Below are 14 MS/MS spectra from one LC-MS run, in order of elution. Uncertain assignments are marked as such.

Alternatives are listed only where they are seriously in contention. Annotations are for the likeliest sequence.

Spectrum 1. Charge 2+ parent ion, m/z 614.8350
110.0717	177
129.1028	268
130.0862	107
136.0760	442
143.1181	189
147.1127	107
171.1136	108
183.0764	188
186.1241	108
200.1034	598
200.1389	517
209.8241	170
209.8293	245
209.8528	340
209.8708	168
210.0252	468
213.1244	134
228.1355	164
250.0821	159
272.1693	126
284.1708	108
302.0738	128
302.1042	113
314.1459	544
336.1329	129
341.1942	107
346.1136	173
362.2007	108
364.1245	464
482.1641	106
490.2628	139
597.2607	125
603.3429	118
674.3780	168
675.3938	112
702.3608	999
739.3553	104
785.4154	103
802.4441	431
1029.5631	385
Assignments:
129.1028 y1-H2O
130.0862 y1-NH3
147.1127 y1
183.0764 b2-NH3
186.1241 y2-H2O
200.1034 b2
314.1459 b3
362.2007 y4
490.2628 y5
603.3429 y6
674.3780 y7
785.4154 y8-NH3
802.4441 y8
1029.5631 y10
Shortlist:
  AQNIQALQASGK, high, 99%
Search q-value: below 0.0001

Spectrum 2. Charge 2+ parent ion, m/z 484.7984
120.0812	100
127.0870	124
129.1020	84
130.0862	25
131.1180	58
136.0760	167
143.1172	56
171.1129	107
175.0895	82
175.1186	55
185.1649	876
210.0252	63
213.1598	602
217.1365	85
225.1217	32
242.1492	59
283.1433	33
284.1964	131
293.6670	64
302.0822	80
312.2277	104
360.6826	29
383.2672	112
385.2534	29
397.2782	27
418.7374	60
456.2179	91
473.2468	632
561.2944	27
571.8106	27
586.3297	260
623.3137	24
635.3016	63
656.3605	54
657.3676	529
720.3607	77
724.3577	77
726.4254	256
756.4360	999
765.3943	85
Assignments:
143.1172 int VA-CO
171.1129 int VA
175.1186 y1
185.1649 a2
213.1598 b2
284.1964 int IVA
293.6670 y5++
312.2277 b3
383.2672 b4
397.2782 int IVAL
456.2179 y4-NH3
473.2468 y4
586.3297 y5
657.3676 y6
756.4360 y7
Shortlist:
  VIVALPNSR, high, 99%
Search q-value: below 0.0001

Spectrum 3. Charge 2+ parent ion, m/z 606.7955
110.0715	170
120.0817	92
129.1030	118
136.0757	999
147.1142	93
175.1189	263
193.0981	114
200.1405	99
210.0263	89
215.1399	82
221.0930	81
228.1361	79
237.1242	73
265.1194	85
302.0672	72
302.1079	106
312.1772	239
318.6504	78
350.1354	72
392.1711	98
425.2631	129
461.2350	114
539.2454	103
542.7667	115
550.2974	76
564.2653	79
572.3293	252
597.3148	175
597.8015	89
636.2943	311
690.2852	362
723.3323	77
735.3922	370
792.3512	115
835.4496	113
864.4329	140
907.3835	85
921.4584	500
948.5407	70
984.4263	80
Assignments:
110.0715 H immonium
120.0817 F immonium
136.0757 Y immonium
175.1189 y1
193.0981 int GY-CO
221.0930 int GY
312.1772 y2
350.1354 int YGE
425.2631 y3
461.2350 y7++
542.7667 y8++
572.3293 y4
735.3922 y5
864.4329 y6
921.4584 y7
Shortlist:
  AGYGEYFIHR, high, 99%
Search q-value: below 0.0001

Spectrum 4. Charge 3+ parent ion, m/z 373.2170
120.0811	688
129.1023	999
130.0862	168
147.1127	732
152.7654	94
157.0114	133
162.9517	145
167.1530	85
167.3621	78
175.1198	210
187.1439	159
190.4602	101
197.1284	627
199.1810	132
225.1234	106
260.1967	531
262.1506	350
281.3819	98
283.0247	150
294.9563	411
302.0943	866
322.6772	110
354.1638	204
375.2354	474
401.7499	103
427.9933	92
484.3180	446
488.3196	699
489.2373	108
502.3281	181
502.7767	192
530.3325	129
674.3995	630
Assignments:
175.1198 y1
262.1506 y2
375.2354 y3
401.7499 y6++
488.3196 y4
502.7767 y8++
674.3995 y5
Shortlist:
  LSDKWIISR, high, 99%
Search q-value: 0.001

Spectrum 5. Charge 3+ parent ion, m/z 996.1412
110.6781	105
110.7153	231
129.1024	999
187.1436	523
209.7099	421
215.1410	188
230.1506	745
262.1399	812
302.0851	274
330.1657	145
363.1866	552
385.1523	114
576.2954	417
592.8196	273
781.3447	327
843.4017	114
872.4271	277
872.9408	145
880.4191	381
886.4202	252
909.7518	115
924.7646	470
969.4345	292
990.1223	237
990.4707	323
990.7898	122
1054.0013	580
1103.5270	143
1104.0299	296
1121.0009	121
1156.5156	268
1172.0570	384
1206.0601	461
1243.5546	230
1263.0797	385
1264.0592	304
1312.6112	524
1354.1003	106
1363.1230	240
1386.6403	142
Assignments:
187.1436 a2
215.1410 b2
230.1506 int TK
262.1399 y2
330.1657 b3
363.1866 y3
576.2954 y5
592.8196 y11++
781.3447 b7
872.4271 y16++
880.4191 b8
886.4202 y24+++
924.7646 y25+++
990.1223 parent-H2O+++
990.4707 parent-NH3+++
1054.0013 y19++
1103.5270 y20++
1104.0299 y20++ 13C
1121.0009 b20++
1156.5156 b21++
1172.0570 y21++
1206.0601 b22++
1243.5546 b11
1263.0797 b23++
1312.6112 b24++
1363.1230 b25++
1386.6403 y25++
Shortlist:
  TLDEGQHVTFDVEESDRGPQAVNVTKD, high, 99%
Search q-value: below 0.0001

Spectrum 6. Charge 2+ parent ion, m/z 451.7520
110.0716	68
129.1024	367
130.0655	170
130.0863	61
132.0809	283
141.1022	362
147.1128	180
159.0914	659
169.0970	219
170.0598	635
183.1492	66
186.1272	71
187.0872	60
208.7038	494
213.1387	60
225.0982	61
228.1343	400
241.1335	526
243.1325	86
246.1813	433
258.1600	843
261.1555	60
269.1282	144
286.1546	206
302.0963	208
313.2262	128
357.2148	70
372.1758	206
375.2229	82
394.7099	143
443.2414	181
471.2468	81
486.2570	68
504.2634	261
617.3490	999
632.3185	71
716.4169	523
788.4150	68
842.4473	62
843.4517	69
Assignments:
129.1024 y1-H2O
130.0863 y1-NH3
147.1128 y1
159.0914 W immonium
243.1325 int LE
246.1813 y2
258.1600 a2
286.1546 b2
357.2148 y3-H2O
372.1758 int LEE
375.2229 y3
443.2414 parent-NH3++
471.2468 int VLEE
486.2570 y4-H2O
504.2634 y4
617.3490 y5
716.4169 y6
Shortlist:
  WVLEEVK, high, 99%
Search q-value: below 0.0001

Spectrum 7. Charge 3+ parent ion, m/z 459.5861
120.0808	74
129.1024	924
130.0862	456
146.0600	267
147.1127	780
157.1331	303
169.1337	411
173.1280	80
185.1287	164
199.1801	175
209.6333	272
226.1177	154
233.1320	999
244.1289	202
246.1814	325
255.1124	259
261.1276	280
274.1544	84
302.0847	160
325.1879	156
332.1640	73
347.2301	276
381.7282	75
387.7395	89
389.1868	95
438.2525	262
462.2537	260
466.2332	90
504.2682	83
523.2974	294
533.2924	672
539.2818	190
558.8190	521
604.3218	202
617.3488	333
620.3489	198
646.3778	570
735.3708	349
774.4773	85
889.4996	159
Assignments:
129.1024 y1-H2O
130.0862 y1-NH3
147.1127 y1
157.1331 int LA-CO
185.1287 int LA
233.1320 a2
244.1289 int DK
246.1814 y2
261.1276 b2
325.1879 b4-CH4SO
332.1640 b3
347.2301 y3
387.7395 y7++
389.1868 b4
438.2525 parent-CH4SO+++
462.2537 y4
523.2974 y10++
533.2924 y5
539.2818 b6-CH4SO
558.8190 y11++
646.3778 y6
774.4773 y7
889.4996 y8
Shortlist:
  M[+15.9949]LAGVDKLADTVK, high, 99%
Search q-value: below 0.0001

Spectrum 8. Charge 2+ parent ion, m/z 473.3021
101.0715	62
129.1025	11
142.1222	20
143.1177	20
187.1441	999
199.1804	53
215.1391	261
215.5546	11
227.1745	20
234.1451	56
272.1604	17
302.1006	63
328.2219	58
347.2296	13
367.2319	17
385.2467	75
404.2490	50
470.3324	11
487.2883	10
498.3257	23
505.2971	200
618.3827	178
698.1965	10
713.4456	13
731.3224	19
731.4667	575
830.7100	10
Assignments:
129.1025 y1-H2O
187.1441 a2
199.1804 int IL-CO
215.1391 b2
227.1745 int IL
234.1451 y2
272.1604 int ITG
328.2219 b3
347.2296 y3
385.2467 int LITG
404.2490 y4
487.2883 y5-H2O
505.2971 y5
618.3827 y6
731.4667 y7
Shortlist:
  TILITGLSK, medium, 80%
  TILLTGLSK, very low, 20%

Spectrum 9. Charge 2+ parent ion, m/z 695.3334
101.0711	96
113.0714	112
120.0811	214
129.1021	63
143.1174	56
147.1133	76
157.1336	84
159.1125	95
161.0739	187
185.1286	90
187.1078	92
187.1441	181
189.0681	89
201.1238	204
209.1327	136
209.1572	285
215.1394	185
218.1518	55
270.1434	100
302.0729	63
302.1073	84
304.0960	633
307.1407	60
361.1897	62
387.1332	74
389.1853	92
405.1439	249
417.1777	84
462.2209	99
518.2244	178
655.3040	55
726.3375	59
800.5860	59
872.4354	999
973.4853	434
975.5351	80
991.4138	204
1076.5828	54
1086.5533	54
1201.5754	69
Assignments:
129.1021 y1-H2O
147.1133 y1
157.1336 int AI-CO
161.0739 a2
185.1286 int AI
187.1441 int IT-CO
189.0681 b2
201.1238 y2-NH3
215.1394 int IT
218.1518 y2
304.0960 b3
389.1853 a4
417.1777 b4
462.2209 y4
518.2244 b5
872.4354 y8
973.4853 y9
1086.5533 y10
1201.5754 y11
Shortlist:
  GMDITPEAIEDAK, high, 99%
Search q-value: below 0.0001

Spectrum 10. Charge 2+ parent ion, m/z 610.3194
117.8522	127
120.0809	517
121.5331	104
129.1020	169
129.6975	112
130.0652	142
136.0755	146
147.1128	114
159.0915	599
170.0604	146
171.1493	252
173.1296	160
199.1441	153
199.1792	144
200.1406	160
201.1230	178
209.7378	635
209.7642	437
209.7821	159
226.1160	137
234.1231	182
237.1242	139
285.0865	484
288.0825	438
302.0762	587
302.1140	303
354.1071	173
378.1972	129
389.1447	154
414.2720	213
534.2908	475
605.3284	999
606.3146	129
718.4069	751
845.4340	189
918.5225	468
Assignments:
129.1020 y1-H2O
147.1128 y1
159.0915 W immonium
302.1140 b2
378.1972 y4
389.1447 b3
534.2908 y6
605.3284 y7
718.4069 y8
918.5225 y10
Shortlist:
  WDSLIAGVGSSK, high, 99%
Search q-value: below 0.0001

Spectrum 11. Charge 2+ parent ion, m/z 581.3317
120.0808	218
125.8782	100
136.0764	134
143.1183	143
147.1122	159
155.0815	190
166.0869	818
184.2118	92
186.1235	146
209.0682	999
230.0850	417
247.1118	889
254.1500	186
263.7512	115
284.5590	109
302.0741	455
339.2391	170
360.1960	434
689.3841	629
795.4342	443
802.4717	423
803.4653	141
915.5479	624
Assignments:
147.1122 y1
247.1118 b2
360.1960 b3
689.3841 y7
802.4717 y8
915.5479 y9
Shortlist:
  VM[+15.9949]LIGGEVLSK, fairly high, 90%
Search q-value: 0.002

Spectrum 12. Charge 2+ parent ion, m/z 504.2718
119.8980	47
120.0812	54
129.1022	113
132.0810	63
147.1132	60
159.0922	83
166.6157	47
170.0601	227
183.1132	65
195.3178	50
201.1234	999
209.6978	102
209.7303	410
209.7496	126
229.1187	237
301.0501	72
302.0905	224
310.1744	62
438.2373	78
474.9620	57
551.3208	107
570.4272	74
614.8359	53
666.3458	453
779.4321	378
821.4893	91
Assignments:
129.1022 y1-H2O
147.1132 y1
201.1234 a2
229.1187 b2
310.1744 y2
438.2373 y4
551.3208 y5
666.3458 y6
779.4321 y7
Shortlist:
  DLIDIGAYK, high, 99%
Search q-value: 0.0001

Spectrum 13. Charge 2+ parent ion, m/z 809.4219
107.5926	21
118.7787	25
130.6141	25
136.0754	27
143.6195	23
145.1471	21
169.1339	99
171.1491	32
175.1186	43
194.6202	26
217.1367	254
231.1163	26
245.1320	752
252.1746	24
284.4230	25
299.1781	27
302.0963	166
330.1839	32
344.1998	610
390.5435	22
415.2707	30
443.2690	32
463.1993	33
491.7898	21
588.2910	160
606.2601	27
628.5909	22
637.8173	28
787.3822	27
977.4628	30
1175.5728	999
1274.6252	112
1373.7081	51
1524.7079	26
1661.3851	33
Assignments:
175.1186 y1
217.1367 a2
231.1163 int MV
245.1320 b2
330.1839 int MVV
344.1998 b3
415.2707 a4
443.2690 b4
588.2910 y10++
637.8173 y11++
977.4628 y8
1175.5728 y10
1274.6252 y11
1373.7081 y12
Shortlist:
  IMVVPTNEELSMVR, fairly high, 90%
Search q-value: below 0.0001

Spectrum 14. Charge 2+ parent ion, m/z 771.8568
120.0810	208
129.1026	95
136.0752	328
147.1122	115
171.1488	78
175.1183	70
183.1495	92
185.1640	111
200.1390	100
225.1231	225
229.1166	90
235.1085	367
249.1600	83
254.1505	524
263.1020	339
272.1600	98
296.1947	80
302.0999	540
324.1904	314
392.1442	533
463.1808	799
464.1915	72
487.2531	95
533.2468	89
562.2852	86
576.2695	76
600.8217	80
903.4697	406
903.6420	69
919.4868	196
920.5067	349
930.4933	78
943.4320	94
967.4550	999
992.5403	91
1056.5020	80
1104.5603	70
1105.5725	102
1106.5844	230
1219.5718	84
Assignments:
120.0810 F immonium
129.1026 y1-H2O
136.0752 Y immonium
147.1122 y1
235.1085 a2
263.1020 b2
392.1442 b3
463.1808 b4
576.2695 b5
967.4550 y8
Shortlist:
  DFEAIPNLAM[+15.9949]DYK, fairly high, 90%
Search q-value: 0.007

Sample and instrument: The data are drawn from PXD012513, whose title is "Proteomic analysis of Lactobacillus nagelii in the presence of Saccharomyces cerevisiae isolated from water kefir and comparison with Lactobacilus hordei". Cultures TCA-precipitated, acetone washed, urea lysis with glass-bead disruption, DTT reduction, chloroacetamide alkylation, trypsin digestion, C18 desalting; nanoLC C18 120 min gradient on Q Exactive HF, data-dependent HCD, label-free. Experimental condition: organism: Liquorilactobacillus hordei; strain: TMW 1.1822; material: whole culture cells; treatment: none (single culture); time: 10 hour; medium: water kefir medium. Peptides were produced with trypsin as the protease. Acquired on Q Exactive HF with HCD.